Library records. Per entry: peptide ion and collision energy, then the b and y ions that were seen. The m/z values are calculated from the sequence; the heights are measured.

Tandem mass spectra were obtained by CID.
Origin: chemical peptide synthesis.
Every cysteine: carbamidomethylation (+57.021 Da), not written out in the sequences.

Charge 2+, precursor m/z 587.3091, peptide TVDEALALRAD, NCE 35
361.183	1.00 y3
520.790	0.92 b10²⁺
969.536	0.77 b9
485.272	0.66 b9²⁺
545.304	0.66 y5
474.267	0.62 y4
973.495	0.60 y9
658.388	0.46 y6
813.435	0.42 b8
700.351	0.24 b7
205.082	0.20 y2
729.425	0.20 y7
629.314	0.19 b6
516.230	0.18 b5
201.123	0.12 b2
316.150	0.11 b3
445.193	0.09 b4
858.468	0.09 y8
1040.573	0.06 b10
487.251	0.04 y9²⁺
536.785	0.04 y10²⁺

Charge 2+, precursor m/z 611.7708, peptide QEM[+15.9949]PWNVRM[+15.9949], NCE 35
818.398	1.00 y6
535.266	0.39 y4
322.154	0.33 y2
421.223	0.25 y3
483.220	0.23 y7²⁺
409.703	0.20 y6²⁺
258.108	0.13 b2
405.144	0.12 b3
529.248	0.11 b8²⁺
965.433	0.11 y7
547.742	0.07 y8²⁺
901.387	0.06 b7
688.276	0.05 b5
1057.488	0.05 b8
721.345	0.04 y5
802.319	0.03 b6

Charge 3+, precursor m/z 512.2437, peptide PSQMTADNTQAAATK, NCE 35
495.746	1.00 y10²⁺
444.191	0.75 b4
461.272	0.75 y5
589.330	0.75 y6
616.276	0.75 b6
390.235	0.50 y4
545.239	0.50 b5
731.303	0.50 b7
402.714	0.25 y8²⁺
546.270	0.25 y11²⁺
690.378	0.25 y7
845.346	0.25 b8

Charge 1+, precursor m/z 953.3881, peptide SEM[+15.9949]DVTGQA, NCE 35
864.340	1.00 b8
578.213	0.44 b5
679.260	0.41 b6
736.282	0.21 b7
479.144	0.11 b4
737.313	0.09 y7
475.251	0.05 y5
376.183	0.04 y4
590.278	0.03 y6
364.117	0.02 b3

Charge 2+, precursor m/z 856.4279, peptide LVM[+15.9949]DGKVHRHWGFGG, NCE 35
619.320	1.00 y11²⁺
953.449	0.48 y8
816.390	0.47 y7
1237.634	0.44 y11
1052.567	0.43 b9
688.356	0.30 b11²⁺
790.401	0.27 b13²⁺
660.339	0.23 b6
818.912	0.20 b14²⁺
1189.626	0.19 b10
750.352	0.18 y13²⁺
716.867	0.16 b12²⁺
759.407	0.16 b7
896.466	0.13 b8
523.230	0.12 y5
475.222	0.11 b4
676.834	0.07 y12²⁺
799.886	0.07 y14²⁺
1352.661	0.05 y12
595.317	0.04 b10²⁺
532.244	0.03 b5
590.810	0.03 y10²⁺
280.129	0.02 y3
337.151	0.02 y4
360.195	0.02 b3
1180.612	0.02 y10

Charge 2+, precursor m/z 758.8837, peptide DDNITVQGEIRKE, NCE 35
643.857	1.00 y11²⁺
1059.579	0.99 y9
731.405	0.76 y6
859.463	0.76 y7
701.370	0.55 y12²⁺
958.532	0.50 y8
545.341	0.29 y4
345.104	0.18 b3
530.293	0.17 y9²⁺
432.257	0.16 y3
430.235	0.14 y7²⁺
559.236	0.13 b5
586.835	0.13 y10²⁺
458.188	0.11 b4
658.304	0.11 b6
843.384	0.11 b8
674.383	0.10 y5
1241.612	0.09 b11
685.357	0.07 b12²⁺
972.427	0.07 b9
276.155	0.04 y2
621.310	0.04 b11²⁺
786.363	0.04 b7
1172.663	0.04 y10
479.769	0.03 y8²⁺
231.061	0.02 b2
366.206	0.02 y6²⁺
1085.511	0.02 b10

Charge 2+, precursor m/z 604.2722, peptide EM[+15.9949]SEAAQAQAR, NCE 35
445.252	1.00 y4
644.347	0.91 y6
573.310	0.72 y5
715.385	0.61 y7
374.215	0.45 y3
246.156	0.37 y2
931.459	0.20 y9
466.233	0.10 y9²⁺
564.197	0.08 b5
1033.426	0.08 b10
493.160	0.07 b4
844.427	0.07 y8
962.388	0.07 b9
277.085	0.06 b2
763.293	0.06 b7
834.330	0.06 b8
175.119	0.05 y1
635.234	0.05 b6
364.117	0.04 b3
539.751	0.02 y10²⁺

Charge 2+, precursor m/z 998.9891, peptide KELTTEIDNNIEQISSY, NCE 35
821.420	1.00 b14²⁺
815.451	0.86 b7
1271.648	0.67 b11
764.878	0.54 b13²⁺
1400.690	0.44 b12
930.478	0.35 b8
1528.749	0.35 b13
1641.833	0.33 b14
908.452	0.31 b16²⁺
702.367	0.28 b6
864.936	0.25 b15²⁺
1182.527	0.25 y10
726.330	0.20 y6
1158.564	0.20 b10
1044.521	0.18 b9
597.288	0.16 y5
1295.611	0.15 y11
371.229	0.12 b3
573.324	0.12 b5
839.415	0.11 y7
953.457	0.10 y8
1067.500	0.10 y9
469.229	0.09 y4
472.277	0.09 b4
356.145	0.08 y3
1424.654	0.08 y12
1626.749	0.07 y14
579.786	0.06 b10²⁺
1525.702	0.05 y13
636.328	0.04 b11²⁺
700.849	0.04 b12²⁺
1739.833	0.03 y15
1728.865	0.02 b15

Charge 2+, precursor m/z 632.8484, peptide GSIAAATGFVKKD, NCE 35
566.330	1.00 b12²⁺
865.478	0.46 y8
936.515	0.37 y9
794.441	0.36 y7
502.282	0.31 b11²⁺
693.393	0.31 y6
504.280	0.29 y10²⁺
560.822	0.25 y11²⁺
604.338	0.24 y12²⁺
1003.557	0.23 b11
1007.552	0.23 y10
875.462	0.19 b10
262.140	0.16 y2
390.235	0.15 y3
776.394	0.10 b9
489.303	0.09 y4
468.761	0.08 y9²⁺
258.145	0.07 b3
572.304	0.07 b7
329.182	0.06 b4
471.256	0.06 b6
400.219	0.04 b5
397.724	0.02 y7²⁺
433.243	0.02 y8²⁺
1131.652	0.01 b12

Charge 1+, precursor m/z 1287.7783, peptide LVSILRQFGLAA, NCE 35
1198.731	1.00 b11
682.461	0.48 b6
1127.693	0.32 b10
1075.626	0.16 y10
988.594	0.14 y9
875.510	0.13 y8
1174.694	0.13 y11
1014.609	0.12 b9
810.520	0.11 b7
762.426	0.10 y7
957.588	0.08 b8
526.360	0.05 b5
413.276	0.02 b4
478.266	0.02 y5
606.325	0.02 y6

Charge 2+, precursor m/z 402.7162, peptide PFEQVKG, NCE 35
560.304	1.00 y5
601.298	0.73 b5
707.372	0.49 y6
245.128	0.38 b2
374.171	0.33 b3
502.230	0.26 b4
204.134	0.17 y2
303.203	0.10 y3
365.200	0.10 b6²⁺
431.261	0.10 y4
280.656	0.02 y5²⁺
354.190	0.02 y6²⁺